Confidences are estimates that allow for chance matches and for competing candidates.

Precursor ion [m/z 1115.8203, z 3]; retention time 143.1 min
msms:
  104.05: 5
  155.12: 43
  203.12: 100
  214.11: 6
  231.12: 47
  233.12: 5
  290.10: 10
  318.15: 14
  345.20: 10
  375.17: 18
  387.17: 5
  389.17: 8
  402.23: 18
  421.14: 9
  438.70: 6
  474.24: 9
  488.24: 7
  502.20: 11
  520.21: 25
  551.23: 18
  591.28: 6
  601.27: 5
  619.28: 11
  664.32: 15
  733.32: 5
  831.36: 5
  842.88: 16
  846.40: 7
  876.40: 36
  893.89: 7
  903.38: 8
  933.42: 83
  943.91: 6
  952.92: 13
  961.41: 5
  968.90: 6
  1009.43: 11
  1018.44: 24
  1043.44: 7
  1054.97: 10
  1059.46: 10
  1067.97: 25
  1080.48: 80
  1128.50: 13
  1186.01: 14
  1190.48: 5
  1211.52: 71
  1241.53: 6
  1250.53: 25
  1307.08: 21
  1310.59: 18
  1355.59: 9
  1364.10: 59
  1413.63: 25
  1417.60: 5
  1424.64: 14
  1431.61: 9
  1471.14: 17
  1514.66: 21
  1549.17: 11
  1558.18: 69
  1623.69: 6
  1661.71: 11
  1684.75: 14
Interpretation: VMSSDVNLEDFHGETPYNVMFGPDIC(mmts)GPTK - 99%
Elemental formula: C145H217N35O48S4
Matched intensity: 88%
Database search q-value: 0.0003
Source protein: Calreticulin (crt, Q0VJ74)
Organism: Heligmosomoides polygyrus
Observed mass: 3344.439 Da
Order not fixed by the main ion series: H12-T15, P16-Y17, P23-D24, G27-K30
Peak assignments:
* 203.12 = a2
* 933.42 = y9
* 1080.48 = y10
* 1211.52 = y11
* 1558.18 = y28^2+
* 1364.10 = y24^2+
* 231.12 = b2
* 876.40 = y8
* 520.21 = b5
* 1067.97 = b19^2+
* 1413.63 = y25^2+
* 1250.53 = y22^2+
* 1018.44 = b18^2+
* 1307.08 = y23^2+
* 1514.66 = y27^2+
* 1310.59 = y12
* 551.23 = y5
* 402.23 = y4
* 375.17 = PYN internal
* 1471.14 = y26^2+
* 842.88 = y15^2+
* 664.32 = y6
* 1684.75 = y15
* 1424.64 = y13
* 1186.01 = y21^2+
* 318.15 = b3
* 1128.50 = y20^2+
* 1009.43 = b18-H2O^2+
* 1549.17 = y28-H2O^2+
* 1661.71 = b15
* 619.28 = b6
* 1054.97 = y19^2+
* 1059.46 = b19-NH3^2+
* 290.10 = SSD internal
* 474.24 = PYNV internal
* 1355.59 = y24-NH3^2+
* 421.14 = MSSD internal
* 389.17 = SSDV internal
* 846.40 = b8
* 438.70 = y8^2+
* 1241.53 = y22-H2O^2+
* 1623.69 = y29^2+
* 591.28 = a6
* 387.17 = b4-H2O
* 601.27 = b6-H2O
* 961.41 = b17^2+
* 733.32 = b7
* 831.36 = b15^2+
* 104.05 = imm. M

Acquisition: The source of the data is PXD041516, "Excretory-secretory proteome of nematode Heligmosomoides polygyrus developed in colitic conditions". Organism of origin: Heligmosomoides polygyrus bakeri. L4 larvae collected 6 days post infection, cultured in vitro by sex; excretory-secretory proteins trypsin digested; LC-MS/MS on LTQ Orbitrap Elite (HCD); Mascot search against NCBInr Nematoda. Sample conditions: material: excretory-secretory products; time: L4 stage (6 days post infection). Digestion protease: trypsin. Measurements were performed with LTQ Orbitrap Elite as the instrument.